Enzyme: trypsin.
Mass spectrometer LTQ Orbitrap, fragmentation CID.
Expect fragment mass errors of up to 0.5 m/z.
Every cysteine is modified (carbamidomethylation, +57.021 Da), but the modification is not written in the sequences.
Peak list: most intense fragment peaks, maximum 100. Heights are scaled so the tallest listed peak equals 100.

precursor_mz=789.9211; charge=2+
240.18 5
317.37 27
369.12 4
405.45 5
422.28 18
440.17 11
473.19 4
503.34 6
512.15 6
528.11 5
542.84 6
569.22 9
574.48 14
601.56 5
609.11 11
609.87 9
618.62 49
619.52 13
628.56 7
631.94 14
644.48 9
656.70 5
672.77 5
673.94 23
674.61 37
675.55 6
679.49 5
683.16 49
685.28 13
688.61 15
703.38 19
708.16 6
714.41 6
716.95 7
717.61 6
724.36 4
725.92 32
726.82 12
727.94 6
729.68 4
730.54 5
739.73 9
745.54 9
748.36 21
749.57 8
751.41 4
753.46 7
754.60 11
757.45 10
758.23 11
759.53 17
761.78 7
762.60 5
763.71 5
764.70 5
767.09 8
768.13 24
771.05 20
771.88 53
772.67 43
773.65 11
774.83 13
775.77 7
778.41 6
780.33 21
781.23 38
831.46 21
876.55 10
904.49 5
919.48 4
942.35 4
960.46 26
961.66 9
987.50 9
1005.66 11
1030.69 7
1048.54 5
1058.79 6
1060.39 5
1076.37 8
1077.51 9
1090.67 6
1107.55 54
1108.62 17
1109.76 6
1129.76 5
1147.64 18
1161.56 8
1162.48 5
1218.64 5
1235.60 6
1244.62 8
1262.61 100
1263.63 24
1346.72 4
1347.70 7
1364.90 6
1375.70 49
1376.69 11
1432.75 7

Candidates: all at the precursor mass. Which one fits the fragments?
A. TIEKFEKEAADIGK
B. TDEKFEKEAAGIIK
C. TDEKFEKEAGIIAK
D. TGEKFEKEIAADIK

Answer: A
The number of matched b and y ions is 24 for A, 4 for B, 4 for C and 4 for D.

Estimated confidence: very high, 99%
Interpreted peaks: 503.34 -> y5 | 703.38 -> y7 +EA | 831.46 -> y8 +K | 960.46 -> y9 +E | 1107.55 -> y10 +F | 1235.60 -> y11 +K | 618.62 -> y11^2 | 683.16 -> y12^2 +E | 748.36 -> b6 | 876.55 -> b7 +K | 1005.66 -> b8 +E | 1147.64 -> b10 +AA | 1262.61 -> b11 +D | 631.94 -> b11^2 | 1375.70 -> b12 +I | 1432.75 -> b13 +G | 1218.64 -> y11-NH3 | 1346.72 -> y12-H2O | 987.50 -> b8-H2O | 1244.62 -> b11-H2O | 1048.54 -> a9 | 574.48 -> b10^2 or y6 | 781.23 -> precursor-H2O^2 | 961.66 -> y9 isotope | 1108.62 -> y10 isotope | 1263.63 -> b11 isotope | 1376.69 -> b12 isotope